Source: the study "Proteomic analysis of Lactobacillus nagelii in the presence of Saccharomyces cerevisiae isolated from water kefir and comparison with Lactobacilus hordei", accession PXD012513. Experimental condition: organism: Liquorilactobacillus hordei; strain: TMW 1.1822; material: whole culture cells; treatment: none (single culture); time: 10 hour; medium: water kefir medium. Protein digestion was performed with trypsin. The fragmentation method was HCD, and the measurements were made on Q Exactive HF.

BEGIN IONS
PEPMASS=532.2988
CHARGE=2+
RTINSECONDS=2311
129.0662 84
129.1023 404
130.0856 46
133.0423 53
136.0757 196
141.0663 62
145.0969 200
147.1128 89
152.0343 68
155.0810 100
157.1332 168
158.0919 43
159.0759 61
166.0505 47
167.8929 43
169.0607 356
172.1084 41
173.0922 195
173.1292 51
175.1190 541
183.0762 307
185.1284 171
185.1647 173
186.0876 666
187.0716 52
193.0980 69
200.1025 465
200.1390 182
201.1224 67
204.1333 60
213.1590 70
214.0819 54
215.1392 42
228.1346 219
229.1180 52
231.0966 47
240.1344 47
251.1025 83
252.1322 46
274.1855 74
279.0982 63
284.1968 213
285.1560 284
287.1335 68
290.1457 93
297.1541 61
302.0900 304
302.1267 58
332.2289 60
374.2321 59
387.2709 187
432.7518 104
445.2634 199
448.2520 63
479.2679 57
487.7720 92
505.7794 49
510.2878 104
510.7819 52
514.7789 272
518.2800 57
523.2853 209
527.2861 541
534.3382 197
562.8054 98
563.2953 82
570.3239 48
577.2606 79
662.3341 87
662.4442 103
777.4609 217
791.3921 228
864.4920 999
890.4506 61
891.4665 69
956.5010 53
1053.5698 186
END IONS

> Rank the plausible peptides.
AQSDKFIVR
Est. probability: 99%

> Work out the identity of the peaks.
y7: 864.4920
y1: 175.1190
b2: 200.1025
b2-17: 183.0762
y6: 777.4609
y4: 534.3382
y3: 387.2709
y7(2+): 432.7518
y8-18(2+): 487.7720
y2: 274.1855
b3: 287.1335
y1-17: 158.0919
a2: 172.1084